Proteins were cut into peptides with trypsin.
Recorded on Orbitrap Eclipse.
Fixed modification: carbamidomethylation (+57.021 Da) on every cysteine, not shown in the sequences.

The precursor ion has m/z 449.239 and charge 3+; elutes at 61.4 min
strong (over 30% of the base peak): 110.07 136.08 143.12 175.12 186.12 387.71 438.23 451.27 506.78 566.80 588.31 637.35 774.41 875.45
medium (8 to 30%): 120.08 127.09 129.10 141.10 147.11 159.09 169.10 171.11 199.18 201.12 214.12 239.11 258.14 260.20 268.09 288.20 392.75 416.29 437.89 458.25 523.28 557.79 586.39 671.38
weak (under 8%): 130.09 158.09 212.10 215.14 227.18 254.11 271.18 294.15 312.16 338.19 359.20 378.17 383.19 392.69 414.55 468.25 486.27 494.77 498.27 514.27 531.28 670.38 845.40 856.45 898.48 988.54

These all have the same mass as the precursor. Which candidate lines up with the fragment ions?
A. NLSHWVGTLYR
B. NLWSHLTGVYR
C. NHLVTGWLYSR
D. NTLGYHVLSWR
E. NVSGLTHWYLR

E; NVSGLTHWYLR. The b and y ion matches total 3 for A, 2 for B, 1 for C, 2 for D and 13 for E.

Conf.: secure
Peak identities: y4 (637.35) | immonium Y (136.08) | a2 (186.12) | y5 (774.41) | y9^2+ (566.80) | y1 (175.12) | y5^2+ (387.71) | y6 (875.45) | GL-CO internal (143.12) | immonium H (110.07) | y3 (451.27) | y6^2+ (438.23) | y8^2+ (523.28) | y2 (288.20) | TH internal (239.11) | b2 (214.12) | immonium W (159.09) | y9-H2O^2+ (557.79) | GL internal (171.11) | SGL internal (258.14) | y7^2+ (494.77) | LT internal (215.14) | y2-NH3 (271.18) | y1-NH3 (158.09) | y8-H2O^2+ (514.27) | y7 (988.54) | SGLT internal (359.20)